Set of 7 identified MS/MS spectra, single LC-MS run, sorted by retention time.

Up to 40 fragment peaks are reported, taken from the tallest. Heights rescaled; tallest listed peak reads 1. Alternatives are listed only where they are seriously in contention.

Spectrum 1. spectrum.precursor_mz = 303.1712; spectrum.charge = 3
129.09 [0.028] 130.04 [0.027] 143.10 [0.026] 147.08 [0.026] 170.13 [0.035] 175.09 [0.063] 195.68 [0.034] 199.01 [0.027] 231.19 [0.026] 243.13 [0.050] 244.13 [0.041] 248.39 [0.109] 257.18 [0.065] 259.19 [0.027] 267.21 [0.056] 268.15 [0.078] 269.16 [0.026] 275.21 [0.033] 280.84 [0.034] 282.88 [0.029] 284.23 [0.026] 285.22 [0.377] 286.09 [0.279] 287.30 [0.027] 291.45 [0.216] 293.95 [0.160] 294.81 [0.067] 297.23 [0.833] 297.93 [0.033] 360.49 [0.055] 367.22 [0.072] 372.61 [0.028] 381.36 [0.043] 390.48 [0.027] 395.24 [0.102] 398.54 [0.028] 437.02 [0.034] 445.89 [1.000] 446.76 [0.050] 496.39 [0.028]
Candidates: {"QRVEFTK": "very strong"}
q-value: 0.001
Order not shown by the fragments: Q1-R2, V3-E4, F5-T6
Fragment assignments:
129.09 [0.028][?] 130.04 [0.027][?] 143.10 [0.026][?] 147.08 [0.026][y1] 170.13 [0.035][?] 175.09 [0.063][?] 195.68 [0.034][?] 199.01 [0.027][?] 231.19 [0.026][?] 243.13 [0.050][?] 244.13 [0.041][?] 248.39 [0.109][y2 or b4-H2O++] 257.18 [0.065][?] 259.19 [0.027][?] 267.21 [0.056][?] 268.15 [0.078][?] 269.16 [0.026][?] 275.21 [0.033][?] 280.84 [0.034][?] 282.88 [0.029][?] 284.23 [0.026][?] 285.22 [0.377][b2] 286.09 [0.279][?] 287.30 [0.027][?] 291.45 [0.216][?] 293.95 [0.160][?] 294.81 [0.067][?] 297.23 [0.833][prec-H2O+++] 297.93 [0.033][?] 360.49 [0.055][?] 367.22 [0.072][?] 372.61 [0.028][?] 381.36 [0.043][?] 390.48 [0.027][?] 395.24 [0.102][y3] 398.54 [0.028][?] 437.02 [0.034][?] 445.89 [1.000][?] 446.76 [0.050][?] 496.39 [0.028][?]

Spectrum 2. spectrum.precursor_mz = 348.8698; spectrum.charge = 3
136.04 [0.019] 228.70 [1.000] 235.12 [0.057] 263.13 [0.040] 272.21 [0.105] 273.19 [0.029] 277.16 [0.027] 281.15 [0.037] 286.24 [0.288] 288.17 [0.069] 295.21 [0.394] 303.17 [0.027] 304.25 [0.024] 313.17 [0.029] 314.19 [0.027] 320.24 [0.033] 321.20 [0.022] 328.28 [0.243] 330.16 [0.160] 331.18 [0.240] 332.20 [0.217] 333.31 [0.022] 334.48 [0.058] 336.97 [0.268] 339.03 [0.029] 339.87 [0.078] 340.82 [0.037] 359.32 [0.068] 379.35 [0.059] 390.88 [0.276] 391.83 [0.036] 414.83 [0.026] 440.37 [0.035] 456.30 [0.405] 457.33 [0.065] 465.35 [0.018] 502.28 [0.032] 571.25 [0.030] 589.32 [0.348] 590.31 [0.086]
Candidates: {"FRPTSPALR": "very strong"}
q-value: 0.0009
Order not shown by the fragments: F1-T4, L8-R9
Fragment assignments:
136.04 [0.019][?] 228.70 [1.000][y4++] 235.12 [0.057][?] 263.13 [0.040][?] 272.21 [0.105][y5++] 273.19 [0.029][?] 277.16 [0.027][?] 281.15 [0.037][?] 286.24 [0.288][b2-H2O or b5-H2O++] 288.17 [0.069][y2] 295.21 [0.394][b5++] 303.17 [0.027][?] 304.25 [0.024][?] 313.17 [0.029][?] 314.19 [0.027][?] 320.24 [0.033][?] 321.20 [0.022][?] 328.28 [0.243][?] 330.16 [0.160][?] 331.18 [0.240][?] 332.20 [0.217][?] 333.31 [0.022][?] 334.48 [0.058][?] 336.97 [0.268][?] 339.03 [0.029][?] 339.87 [0.078][?] 340.82 [0.037][?] 359.32 [0.068][y3] 379.35 [0.059][b7++] 390.88 [0.276][?] 391.83 [0.036][?] 414.83 [0.026][?] 440.37 [0.035][?] 456.30 [0.405][y4] 457.33 [0.065][y4 M+1] 465.35 [0.018][?] 502.28 [0.032][b4] 571.25 [0.030][?] 589.32 [0.348][b5] 590.31 [0.086][b5 M+1]

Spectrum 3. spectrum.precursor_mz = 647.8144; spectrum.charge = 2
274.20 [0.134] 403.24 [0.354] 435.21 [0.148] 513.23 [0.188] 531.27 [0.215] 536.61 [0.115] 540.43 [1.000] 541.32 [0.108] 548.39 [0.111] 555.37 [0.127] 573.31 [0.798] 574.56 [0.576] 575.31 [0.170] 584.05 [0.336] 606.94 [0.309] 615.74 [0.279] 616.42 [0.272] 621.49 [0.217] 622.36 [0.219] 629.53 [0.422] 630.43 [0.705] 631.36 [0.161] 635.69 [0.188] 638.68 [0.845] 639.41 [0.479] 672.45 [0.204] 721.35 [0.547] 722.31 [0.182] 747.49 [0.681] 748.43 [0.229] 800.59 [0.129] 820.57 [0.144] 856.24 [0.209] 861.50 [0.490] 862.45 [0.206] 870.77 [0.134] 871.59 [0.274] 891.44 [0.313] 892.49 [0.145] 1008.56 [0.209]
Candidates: {"GAGTM[Oxidation]NPNTFLR": "very strong"}
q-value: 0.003
Order not shown by the fragments: G1-A2, P7-N8, F10-R12
Fragment assignments:
274.20 [0.134][?] 403.24 [0.354][?] 435.21 [0.148][y3] 513.23 [0.188][?] 531.27 [0.215][b6-NH3] 536.61 [0.115][y4] 540.43 [1.000][?] 541.32 [0.108][?] 548.39 [0.111][b6] 555.37 [0.127][y9++] 573.31 [0.798][?] 574.56 [0.576][?] 575.31 [0.170][?] 584.05 [0.336][y10++] 606.94 [0.309][?] 615.74 [0.279][?] 616.42 [0.272][?] 621.49 [0.217][?] 622.36 [0.219][?] 629.53 [0.422][?] 630.43 [0.705][?] 631.36 [0.161][?] 635.69 [0.188][?] 638.68 [0.845][prec-H2O++] 639.41 [0.479][?] 672.45 [0.204][?] 721.35 [0.547][?] 722.31 [0.182][?] 747.49 [0.681][y6] 748.43 [0.229][y6 M+1] 800.59 [0.129][?] 820.57 [0.144][?] 856.24 [0.209][?] 861.50 [0.490][y7] 862.45 [0.206][y7 M+1] 870.77 [0.134][?] 871.59 [0.274][?] 891.44 [0.313][?] 892.49 [0.145][?] 1008.56 [0.209][y8]

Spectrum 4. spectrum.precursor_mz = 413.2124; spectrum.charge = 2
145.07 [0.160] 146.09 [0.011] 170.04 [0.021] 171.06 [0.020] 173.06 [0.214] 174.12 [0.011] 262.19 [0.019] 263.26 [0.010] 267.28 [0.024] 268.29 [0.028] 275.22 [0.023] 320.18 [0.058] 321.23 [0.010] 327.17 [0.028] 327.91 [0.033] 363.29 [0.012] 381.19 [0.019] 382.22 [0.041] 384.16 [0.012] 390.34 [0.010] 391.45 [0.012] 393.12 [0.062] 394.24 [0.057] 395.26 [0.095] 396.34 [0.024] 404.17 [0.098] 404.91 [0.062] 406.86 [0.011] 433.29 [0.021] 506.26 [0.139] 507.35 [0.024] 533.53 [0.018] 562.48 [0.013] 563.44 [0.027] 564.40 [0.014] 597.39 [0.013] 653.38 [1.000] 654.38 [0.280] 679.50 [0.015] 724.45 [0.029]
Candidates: {"TAFLMDK": "very strong"}
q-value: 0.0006
Order not shown by the fragments: D6-K7
Fragment assignments:
145.07 [0.160][a2] 146.09 [0.011][?] 170.04 [0.021][?] 171.06 [0.020][?] 173.06 [0.214][b2] 174.12 [0.011][?] 262.19 [0.019][y2] 263.26 [0.010][?] 267.28 [0.024][?] 268.29 [0.028][?] 275.22 [0.023][?] 320.18 [0.058][b3] 321.23 [0.010][?] 327.17 [0.028][y5++] 327.91 [0.033][?] 363.29 [0.012][?] 381.19 [0.019][?] 382.22 [0.041][?] 384.16 [0.012][?] 390.34 [0.010][?] 391.45 [0.012][?] 393.12 [0.062][y3] 394.24 [0.057][?] 395.26 [0.095][?] 396.34 [0.024][?] 404.17 [0.098][prec-H2O++] 404.91 [0.062][?] 406.86 [0.011][?] 433.29 [0.021][b4] 506.26 [0.139][y4] 507.35 [0.024][y4 M+1] 533.53 [0.018][?] 562.48 [0.013][?] 563.44 [0.027][?] 564.40 [0.014][?] 597.39 [0.013][?] 653.38 [1.000][y5] 654.38 [0.280][y5 M+1] 679.50 [0.015][?] 724.45 [0.029][y6]

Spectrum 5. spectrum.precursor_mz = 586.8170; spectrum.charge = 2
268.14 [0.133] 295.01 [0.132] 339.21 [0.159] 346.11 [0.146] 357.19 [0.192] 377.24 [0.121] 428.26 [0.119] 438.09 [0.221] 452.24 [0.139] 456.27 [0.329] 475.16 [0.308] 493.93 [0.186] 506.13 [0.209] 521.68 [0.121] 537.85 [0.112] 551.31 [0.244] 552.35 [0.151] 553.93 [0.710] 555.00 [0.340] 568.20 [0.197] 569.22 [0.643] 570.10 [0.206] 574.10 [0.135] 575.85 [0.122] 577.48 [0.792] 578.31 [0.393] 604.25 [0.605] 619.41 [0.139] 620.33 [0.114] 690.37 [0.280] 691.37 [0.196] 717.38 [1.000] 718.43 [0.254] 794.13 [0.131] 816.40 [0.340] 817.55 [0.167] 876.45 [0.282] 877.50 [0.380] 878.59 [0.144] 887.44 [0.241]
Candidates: {"VSVAVLEENGR": "very strong"}
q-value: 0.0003
Order not shown by the fragments: V1-S2, N9-R11
Fragment assignments:
268.14 [0.133][b3-H2O] 295.01 [0.132][?] 339.21 [0.159][b4-H2O] 346.11 [0.146][y3] 357.19 [0.192][b4] 377.24 [0.121][?] 428.26 [0.119][a5] 438.09 [0.221][?] 452.24 [0.139][?] 456.27 [0.329][b5] 475.16 [0.308][y4] 493.93 [0.186][y9++] 506.13 [0.209][?] 521.68 [0.121][?] 537.85 [0.112][?] 551.31 [0.244][b6-H2O] 552.35 [0.151][?] 553.93 [0.710][?] 555.00 [0.340][?] 568.20 [0.197][?] 569.22 [0.643][b6] 570.10 [0.206][b6 M+1] 574.10 [0.135][?] 575.85 [0.122][?] 577.48 [0.792][prec-H2O++] 578.31 [0.393][?] 604.25 [0.605][y5] 619.41 [0.139][?] 620.33 [0.114][?] 690.37 [0.280][?] 691.37 [0.196][?] 717.38 [1.000][y6] 718.43 [0.254][y6 M+1] 794.13 [0.131][?] 816.40 [0.340][y7] 817.55 [0.167][y7 M+1] 876.45 [0.282][?] 877.50 [0.380][?] 878.59 [0.144][?] 887.44 [0.241][y8]

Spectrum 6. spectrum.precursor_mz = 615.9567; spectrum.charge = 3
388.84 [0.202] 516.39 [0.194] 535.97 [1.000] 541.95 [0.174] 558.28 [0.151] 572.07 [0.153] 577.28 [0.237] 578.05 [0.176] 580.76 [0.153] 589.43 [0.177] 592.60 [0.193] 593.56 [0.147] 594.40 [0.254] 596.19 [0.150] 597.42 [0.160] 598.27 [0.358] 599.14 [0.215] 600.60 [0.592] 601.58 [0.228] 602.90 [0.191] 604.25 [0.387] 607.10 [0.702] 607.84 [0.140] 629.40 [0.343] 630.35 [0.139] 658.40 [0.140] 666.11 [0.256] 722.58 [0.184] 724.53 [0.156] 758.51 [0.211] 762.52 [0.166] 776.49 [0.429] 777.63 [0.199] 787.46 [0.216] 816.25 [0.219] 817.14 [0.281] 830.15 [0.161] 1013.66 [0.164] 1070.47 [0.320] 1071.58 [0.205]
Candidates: {"TSDVLLM[Oxidation]PGEEFSYNK": "strong"}
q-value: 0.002
Order not shown by the fragments: T1-V4, P8-E10, F12-K16
Fragment assignments:
388.84 [0.202][?] 516.39 [0.194][b5] 535.97 [1.000][y9++] 541.95 [0.174][?] 558.28 [0.151][?] 572.07 [0.153][?] 577.28 [0.237][?] 578.05 [0.176][?] 580.76 [0.153][?] 589.43 [0.177][?] 592.60 [0.193][?] 593.56 [0.147][?] 594.40 [0.254][?] 596.19 [0.150][?] 597.42 [0.160][?] 598.27 [0.358][?] 599.14 [0.215][?] 600.60 [0.592][?] 601.58 [0.228][?] 602.90 [0.191][?] 604.25 [0.387][?] 607.10 [0.702][?] 607.84 [0.140][?] 629.40 [0.343][b6] 630.35 [0.139][b6 M+1] 658.40 [0.140][y5] 666.11 [0.256][y11++] 722.58 [0.184][y12++] 724.53 [0.156][?] 758.51 [0.211][b7-H2O] 762.52 [0.166][?] 776.49 [0.429][b7] 777.63 [0.199][b7 M+1] 787.46 [0.216][y6] 816.25 [0.219][?] 817.14 [0.281][?] 830.15 [0.161][?] 1013.66 [0.164][?] 1070.47 [0.320][y9] 1071.58 [0.205][y9 M+1]

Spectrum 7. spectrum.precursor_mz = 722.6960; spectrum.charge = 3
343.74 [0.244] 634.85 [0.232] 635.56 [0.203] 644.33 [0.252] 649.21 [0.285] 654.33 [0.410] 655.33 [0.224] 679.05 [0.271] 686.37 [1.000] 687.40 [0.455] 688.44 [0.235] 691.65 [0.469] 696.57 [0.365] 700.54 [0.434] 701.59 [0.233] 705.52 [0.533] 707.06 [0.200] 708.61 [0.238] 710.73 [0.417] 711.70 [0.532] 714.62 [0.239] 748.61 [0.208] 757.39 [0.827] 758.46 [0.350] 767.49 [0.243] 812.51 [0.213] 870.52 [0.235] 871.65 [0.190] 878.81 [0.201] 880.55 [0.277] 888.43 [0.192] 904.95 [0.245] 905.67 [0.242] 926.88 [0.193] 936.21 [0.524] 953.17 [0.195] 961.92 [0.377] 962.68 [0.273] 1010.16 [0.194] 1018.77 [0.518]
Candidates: {"[Gln->pyro-Glu]-QGIENEILSNNTLAPEDAVR": "strong"}
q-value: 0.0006
Order not shown by the fragments: Q1-E4, N5-E6, S9-T12, P15-R20
Fragment assignments:
343.74 [0.244][y6++] 634.85 [0.232][y12-H2O++] 635.56 [0.203][?] 644.33 [0.252][?] 649.21 [0.285][?] 654.33 [0.410][b6] 655.33 [0.224][b6 M+1] 679.05 [0.271][?] 686.37 [1.000][y6] 687.40 [0.455][y6 M+1] 688.44 [0.235][?] 691.65 [0.469][?] 696.57 [0.365][b13-H2O++] 700.54 [0.434][y13++] 701.59 [0.233][?] 705.52 [0.533][b13++] 707.06 [0.200][?] 708.61 [0.238][?] 710.73 [0.417][?] 711.70 [0.532][?] 714.62 [0.239][?] 748.61 [0.208][?] 757.39 [0.827][y7] 758.46 [0.350][y7 M+1] 767.49 [0.243][b7] 812.51 [0.213][y15-H2O++] 870.52 [0.235][y8] 871.65 [0.190][?] 878.81 [0.201][y16++] 880.55 [0.277][b8] 888.43 [0.192][?] 904.95 [0.245][?] 905.67 [0.242][?] 926.88 [0.193][?] 936.21 [0.524][?] 953.17 [0.195][?] 961.92 [0.377][?] 962.68 [0.273][?] 1010.16 [0.194][?] 1018.77 [0.518][?]

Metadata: The sample derives from Clostridioides difficile 050-P50-2011. Cells lysed by sonication in urea/thiourea/CHAPS buffer, acetone precipitation, SDS-PAGE with lanes cut into 10 slices, in-gel trypsin digestion; nanoLC (self-packed C18, 80 min acetic acid/acetonitrile gradient) on an Orbitrap Elite. Sample details: material: cells (cytoplasmic proteome); genotype: wild type; treatment: low iron; dose: 0.2 µM iron; time: exponential growth phase; medium: Clostridium difficile minimal medium (CDMM). The digesting enzyme was trypsin. Instrument = LTQ Orbitrap Elite; fragmentation = CID. MS2 resolution: low (0.5 m/z tolerance).